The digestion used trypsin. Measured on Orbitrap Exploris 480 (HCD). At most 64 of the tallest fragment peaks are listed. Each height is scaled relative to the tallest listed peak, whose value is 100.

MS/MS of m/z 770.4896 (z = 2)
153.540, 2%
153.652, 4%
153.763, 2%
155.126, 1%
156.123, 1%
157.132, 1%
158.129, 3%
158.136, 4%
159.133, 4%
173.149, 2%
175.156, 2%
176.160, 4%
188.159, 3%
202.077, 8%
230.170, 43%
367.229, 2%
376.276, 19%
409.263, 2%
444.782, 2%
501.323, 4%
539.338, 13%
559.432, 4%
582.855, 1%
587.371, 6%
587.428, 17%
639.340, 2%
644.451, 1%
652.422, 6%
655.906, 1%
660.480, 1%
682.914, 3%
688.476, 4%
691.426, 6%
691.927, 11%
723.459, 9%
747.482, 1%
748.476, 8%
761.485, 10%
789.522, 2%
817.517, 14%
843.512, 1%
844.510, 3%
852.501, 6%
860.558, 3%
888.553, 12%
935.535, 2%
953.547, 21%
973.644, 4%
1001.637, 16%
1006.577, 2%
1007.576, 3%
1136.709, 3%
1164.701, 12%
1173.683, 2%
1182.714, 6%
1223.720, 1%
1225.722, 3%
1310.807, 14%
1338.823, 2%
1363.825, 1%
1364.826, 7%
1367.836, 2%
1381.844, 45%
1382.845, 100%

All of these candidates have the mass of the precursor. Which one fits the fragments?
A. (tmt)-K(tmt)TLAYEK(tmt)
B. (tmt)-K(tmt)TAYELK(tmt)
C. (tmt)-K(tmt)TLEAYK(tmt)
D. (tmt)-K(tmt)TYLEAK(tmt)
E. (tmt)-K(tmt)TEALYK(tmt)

Choice E, (tmt)-K(tmt)TEALYK(tmt).

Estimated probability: 0.99
Peak assignments: 230.170 (intact tag) | 953.547 (y6) | 376.276 (y1) | 587.428 (b1) | 1001.637 (b5) | 817.517 (b3) | 539.338 (y2) | 1164.701 (b6) | 888.553 (b4) | 761.485 (prec-18^2) | 723.459 (y4) | 852.501 (y5) | 652.422 (y3) | 688.476 (b2) | 559.432 (a1) | 973.644 (a5) | 501.323 (b5^2) | 1136.709 (a6) | 860.558 (a4) | 789.522 (a3) | 444.782 (b4^2) | 935.535 (y6-18) | 660.480 (a2) | 582.855 (b6^2)